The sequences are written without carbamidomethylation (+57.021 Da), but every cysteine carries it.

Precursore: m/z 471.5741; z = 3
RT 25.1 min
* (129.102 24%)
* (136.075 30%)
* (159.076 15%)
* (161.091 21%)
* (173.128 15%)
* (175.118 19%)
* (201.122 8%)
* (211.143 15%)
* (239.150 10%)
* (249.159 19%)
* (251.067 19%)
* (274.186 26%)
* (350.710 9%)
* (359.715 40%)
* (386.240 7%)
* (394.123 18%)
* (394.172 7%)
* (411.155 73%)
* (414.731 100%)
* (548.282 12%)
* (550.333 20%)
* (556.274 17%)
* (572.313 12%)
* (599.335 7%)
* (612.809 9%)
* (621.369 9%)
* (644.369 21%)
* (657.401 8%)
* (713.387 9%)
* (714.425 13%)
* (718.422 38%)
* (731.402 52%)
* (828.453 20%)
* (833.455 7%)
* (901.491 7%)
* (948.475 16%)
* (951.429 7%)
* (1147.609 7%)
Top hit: TSLYDDPAFQKK
Assignment confidence: near certain
Other candidates: none close
PTMs: none; Chemical formula: C64H97N15O21; Error: +1.5 ppm; Backbone bonds with an ion: 7 of 11; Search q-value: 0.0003; Residues whose order the peaks leave open: T1-S2, F9-K12
Annotated peaks:
| m/z | ion |
|---|---|
| 129.102 | y1-H2O |
| 136.075 | imm. Y |
| 161.091 | a2 |
| 359.715 | y6++ |
| 386.240 | y3-NH3 |
| 394.123 | int. YDD |
| 550.333 | y4 |
| 556.274 | y9++ |
| 572.313 | int. PAFQK |
| 612.809 | y10++ |
| 621.369 | y5 |
| 718.422 | y6 |
| 833.455 | y7 |
| 948.475 | y8 |

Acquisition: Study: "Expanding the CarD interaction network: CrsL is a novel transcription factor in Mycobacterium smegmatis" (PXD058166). Sample: Mycolicibacterium smegmatis. Anti-FLAG M2 resin immunoprecipitation from lysates, elution with 3x FLAG peptide, tryptic digestion; nanoLC on Acclaim PepMap100 50 cm column coupled to Orbitrap Fusion Lumos, label-free. Sample conditions: material: cells; genotype: ApeB-FLAG; treatment: anhydrotetracycline induction; dose: 10 ng/mL anhydrotetracycline; time: stationary phase (24 h); medium: Middlebrook 7H9 with 0.2% glycerol and 0.05% Tween 80; extract: anti-FLAG immunoprecipitation eluate. Peptides were generated by digestion with trypsin. Acquired on Orbitrap Fusion Lumos with HCD.